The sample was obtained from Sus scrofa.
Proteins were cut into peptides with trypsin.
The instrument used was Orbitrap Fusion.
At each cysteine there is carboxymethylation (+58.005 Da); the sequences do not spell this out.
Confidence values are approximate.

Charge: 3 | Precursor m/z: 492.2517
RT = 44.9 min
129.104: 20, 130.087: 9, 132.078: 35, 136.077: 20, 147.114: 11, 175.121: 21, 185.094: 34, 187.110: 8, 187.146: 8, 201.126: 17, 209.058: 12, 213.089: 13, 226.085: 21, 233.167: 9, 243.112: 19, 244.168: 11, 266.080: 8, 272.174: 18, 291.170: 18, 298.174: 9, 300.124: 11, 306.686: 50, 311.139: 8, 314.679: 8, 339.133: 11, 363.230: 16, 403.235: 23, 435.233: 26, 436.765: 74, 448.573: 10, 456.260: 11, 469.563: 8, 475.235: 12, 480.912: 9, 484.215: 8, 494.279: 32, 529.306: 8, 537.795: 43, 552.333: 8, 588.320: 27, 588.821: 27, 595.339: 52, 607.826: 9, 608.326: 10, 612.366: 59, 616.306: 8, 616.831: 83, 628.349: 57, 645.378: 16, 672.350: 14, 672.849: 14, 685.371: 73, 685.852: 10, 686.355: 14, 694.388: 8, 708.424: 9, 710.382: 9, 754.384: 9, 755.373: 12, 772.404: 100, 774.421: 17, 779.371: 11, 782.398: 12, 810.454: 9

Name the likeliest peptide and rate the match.
1. NQGTSDFLPSRPR | 99%

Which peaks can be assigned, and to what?
175.121  y1
185.094  internal-PS
226.085  b2-NH3
243.112  b2
272.174  y2
298.174  y5-NH3++
306.686  y5++
363.230  y6++
436.765  y7++
494.279  y8++
537.795  y9++
588.320  y10++
588.821  y10++ isotope
595.339  y5-NH3
607.826  y11-H2O++
608.326  y11-H2O++ isotope
612.366  y5
616.831  y11++
672.350  y12-NH3++
672.849  y12-NH3++ isotope
708.424  y6-NH3

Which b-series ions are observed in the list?
b2.